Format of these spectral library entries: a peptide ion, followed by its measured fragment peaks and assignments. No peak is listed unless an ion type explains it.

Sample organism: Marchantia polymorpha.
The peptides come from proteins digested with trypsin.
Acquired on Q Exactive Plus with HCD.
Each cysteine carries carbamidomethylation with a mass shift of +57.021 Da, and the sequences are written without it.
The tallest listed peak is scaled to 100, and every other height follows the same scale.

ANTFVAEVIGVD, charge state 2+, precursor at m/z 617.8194
[102.055,15] [immonium E]
[120.081,100] [immonium F]
[134.045,21] [y1]
[186.088,24] [b2]
[233.112,21] [y2]
[269.123,13] [b3-H2O]
[270.181,17] [int(VIG)]
[287.135,21] [b3]
[290.134,18] [y3]
[300.154,28] [int(VAE)]
[403.216,24] [y4]
[416.191,13] [b4-H2O]
[447.223,12] [int(FVAE)]
[502.286,9] [y5]
[533.273,12] [b5]
[715.353,24] [b7-H2O]
[716.321,10] [b7-NH3]
[733.356,21] [b7]
[814.403,23] [b8-H2O]
[815.391,24] [b8-NH3]
[832.424,19] [b8]
Certainty: 0.99

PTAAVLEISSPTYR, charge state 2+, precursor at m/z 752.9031
[136.076,39] [immonium Y]
[171.112,26] [a2]
[175.119,33] [y1]
[181.097,12] [b2-H2O]
[183.113,11] [int(IS-H2O)]
[185.093,13] [int(SP)]
[199.108,22] [b2]
[201.123,17] [int(IS)]
[252.135,29] [b3-H2O]
[270.143,36] [b3]
[313.186,16] [a4]
[341.181,79] [b4]
[412.254,18] [a5]
[422.238,10] [b5-H2O]
[440.250,32] [b5]
[536.280,15] [y4]
[553.331,10] [b6]
[623.313,19] [y5]
[682.372,13] [b7]
[710.346,48] [y6]
[823.431,56] [y7]
[952.470,71] [y8]
[1065.557,100] [y9]
[1164.624,37] [y10]
[1235.666,22] [y11]
[1306.691,26] [y12]
[1407.727,12] [y13]
Certainty: 0.99

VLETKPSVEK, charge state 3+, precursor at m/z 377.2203
[102.055,15] [immonium E]
[129.102,100] [y1-H2O]
[130.086,20] [y1-NH3]
[147.113,30] [y1]
[167.081,3] [int(PS-H2O)]
[185.092,9] [int(PS)]
[185.165,54] [a2]
[212.140,6] [int(TK-H2O)]
[213.159,10] [b2]
[215.139,20] [int(LE-CO)]
[230.149,11] [int(TK)]
[243.133,14] [int(LE)]
[258.144,12] [y2-H2O]
[266.149,4] [int(PSV-H2O)]
[276.154,9] [y2]
[280.158,3] [y5++]
[284.160,4] [int(PSV)]
[375.223,3] [y3]
[394.727,5] [y7++]
[413.203,11] [int(PSVE)]
[450.244,45] [y8-H2O++]
[459.251,4] [y8++]
[462.256,5] [y4]
[506.785,2] [y9-H2O++]
[515.792,15] [y9++]
[541.298,6] [y5-H2O]
[559.307,58] [y5]
[687.403,9] [y6]
[788.449,19] [y7]
[917.491,4] [y8]
Certainty: 0.99

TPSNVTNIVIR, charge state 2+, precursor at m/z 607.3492
[171.112,55] [a2]
[175.119,37] [y1]
[199.107,41] [b2]
[288.202,9] [y2]
[299.134,10] [int(PSN)]
[387.270,17] [y3]
[398.202,9] [int(PSNV)]
[400.182,15] [b4]
[500.352,9] [y4]
[556.823,54] [y10++]
[598.339,10] [prec-H2O++]
[598.834,12] [prec-NH3++]
[614.394,21] [y5]
[715.444,100] [y6]
[814.512,32] [y7]
[1015.586,76] [y9]
Certainty: 0.99

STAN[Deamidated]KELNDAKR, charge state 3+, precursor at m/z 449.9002
[102.055,11] [immonium E]
[145.097,20] [int(TA-CO)]
[161.092,78] [a2]
[171.077,43] [b2-H2O]
[173.091,12] [int(TA)]
[175.119,47] [y1]
[187.629,22] [y3++]
[189.087,49] [b2]
[242.112,11] [b3-H2O]
[244.128,30] [int(N[Deamidated]K)]
[315.164,10] [int(AN[Deamidated]K)]
[374.250,25] [y3]
[478.757,12] [y8-NH3++]
[487.276,51] [y8++]
[489.275,20] [y4]
[535.782,17] [y9-H2O++]
[536.277,21] [y9-NH3++]
[544.787,100] [y9++]
[571.301,16] [y10-H2O++]
[571.799,16] [y10-H2O++ isotope]
[580.306,89] [y10++]
[603.321,33] [y5]
[716.405,42] [y6]
[845.446,67] [y7]
Certainty: 0.99

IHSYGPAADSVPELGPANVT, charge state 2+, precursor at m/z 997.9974
[155.081,6] [int(GP)]
[169.097,8] [int(PA)]
[186.123,18] [int(NV-CO)]
[201.122,10] [y2-H2O]
[214.118,20] [int(NV)]
[226.118,10] [int(GPA)]
[227.102,12] [int(PE)]
[251.149,21] [b2]
[283.139,32] [int(PAN)]
[316.150,13] [y3-NH3]
[338.180,13] [b3]
[355.161,8] [int(PAAD)]
[382.208,23] [int(PANV)]
[397.205,7] [int(PELG)]
[483.236,6] [b4-H2O]
[484.237,10] [y5-NH3]
[501.265,32] [y5]
[541.258,15] [y6-NH3]
[558.283,38] [y6]
[565.298,13] [int(PELGPA)]
[671.371,12] [y7]
[726.354,8] [b7]
[797.393,18] [b8]
[822.902,6] [b17-H2O++]
[880.433,17] [y9-NH3]
[897.466,71] [y9]
[912.420,19] [b9]
[938.466,22] [b19++]
[981.445,12] [b10-H2O]
[1070.521,14] [a11]
[1080.509,61] [b11-H2O]
[1098.519,100] [b11]
[1324.611,22] [b13]
[1437.701,36] [b14]
[1494.721,30] [b15]
Certainty: 0.98